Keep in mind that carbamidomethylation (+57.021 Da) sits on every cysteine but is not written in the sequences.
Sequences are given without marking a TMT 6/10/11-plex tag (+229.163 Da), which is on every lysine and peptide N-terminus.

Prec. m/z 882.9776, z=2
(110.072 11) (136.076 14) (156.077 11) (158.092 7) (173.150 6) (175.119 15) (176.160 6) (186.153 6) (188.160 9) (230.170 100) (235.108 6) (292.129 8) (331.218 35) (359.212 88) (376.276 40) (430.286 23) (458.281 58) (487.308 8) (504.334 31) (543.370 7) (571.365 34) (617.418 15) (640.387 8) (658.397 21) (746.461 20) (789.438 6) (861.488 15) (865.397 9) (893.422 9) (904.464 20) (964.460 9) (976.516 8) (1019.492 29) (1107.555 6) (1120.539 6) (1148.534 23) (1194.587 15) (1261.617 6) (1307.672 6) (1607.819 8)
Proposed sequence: EVLSMDDEIQK
Reliability: secure
Modifications: only the fixed ones; Elemental formula: C70[13C]8H131N15[15N]2O26S; Theoretical neutral mass: 1763.9381 Da; Bonds covered: 10 of 10; Protein's organism: Homo sapiens; Neutral mass: 1763.941 Da; Order not fixed by the main ion series: none
Ion assignments:
- 230.17: intact tag
- 359.21: b1
- 458.28: b2
- 376.28: y1
- 331.22: a1
- 571.37: b3
- 504.33: y2
- 1019.49: b7
- 1148.53: b8
- 430.29: a2
- 658.40: b4
- 904.46: b6
- 746.46: y4
- 1194.59: y8
- 861.49: y5
- 617.42: y3
- 487.31: y2-17
- 976.52: y6
- 640.39: b4-18
- 543.37: a3
- 1307.67: y9
- 1261.62: b9
- 1120.54: a8
- 789.44: b5
- 1107.56: y7

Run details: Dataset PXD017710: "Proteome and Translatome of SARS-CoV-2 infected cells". Species: Homo sapiens. Recorded for this sample: run type: fraction series; material: cells; fraction: 2. For digestion, trypsin was used. Mass spectrometer: Q Exactive HF. Fragmentation method: HCD.